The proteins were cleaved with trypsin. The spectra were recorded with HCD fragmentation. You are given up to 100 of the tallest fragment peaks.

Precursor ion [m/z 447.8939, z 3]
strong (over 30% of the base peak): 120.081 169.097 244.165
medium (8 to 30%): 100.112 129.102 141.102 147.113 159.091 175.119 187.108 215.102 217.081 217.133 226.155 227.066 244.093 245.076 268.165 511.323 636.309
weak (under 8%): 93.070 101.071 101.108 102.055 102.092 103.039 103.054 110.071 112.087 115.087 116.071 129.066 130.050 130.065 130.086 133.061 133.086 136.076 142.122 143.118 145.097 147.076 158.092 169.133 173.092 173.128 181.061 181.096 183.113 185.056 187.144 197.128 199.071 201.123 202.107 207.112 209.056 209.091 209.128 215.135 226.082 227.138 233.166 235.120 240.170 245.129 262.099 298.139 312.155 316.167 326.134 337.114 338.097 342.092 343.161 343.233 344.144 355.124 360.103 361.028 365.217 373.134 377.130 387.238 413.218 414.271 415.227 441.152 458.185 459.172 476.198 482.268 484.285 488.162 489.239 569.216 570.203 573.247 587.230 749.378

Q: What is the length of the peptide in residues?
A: It contains 12 residues.

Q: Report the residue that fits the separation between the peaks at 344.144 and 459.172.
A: With a residue mass of 115.027, aspartate (D) matches the gap of 115.028.

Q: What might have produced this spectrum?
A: VDEDQPFPAVPK
Posterior probability: 99%
Close rivals: none in contention

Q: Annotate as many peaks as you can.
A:
immonium Q	101.07
immonium K	101.11
immonium E	102.06
immonium F	120.08
y1-H2O	129.10
y1-NH3	130.09
internal PA-CO	141.10
y1	147.11
internal PA	169.10
internal VP-CO	169.13
a2	187.11
internal VP	197.13
b2	215.10
internal DE-CO	217.08
internal PF-CO	217.13
y2-H2O	226.16
internal DE-H2O	227.07
y2-NH3	227.14
internal DQ	244.09
y2	244.17
internal DE	245.08
internal PF	245.13
internal PAV	268.17
internal FPA	316.17
b3-H2O	326.13
internal DED-H2O	342.09
y3	343.23
b3	344.14
internal EDQ-H2O	355.12
internal DED	360.10
internal PAVP	365.22
internal EDQ	373.13
internal PFPA	413.22
y4	414.27
b4	459.17
internal DEDQ	488.16
y5	511.32
b5-H2O	569.22
b5-NH3	570.20
b5	587.23

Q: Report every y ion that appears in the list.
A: y1, y2, y3, y4 and y5.

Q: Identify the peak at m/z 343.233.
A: Identity of m/z 343.233: y3 - the last 3 residues (VPK), charge 1+.

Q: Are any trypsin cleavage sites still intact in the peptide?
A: No missed cleavages.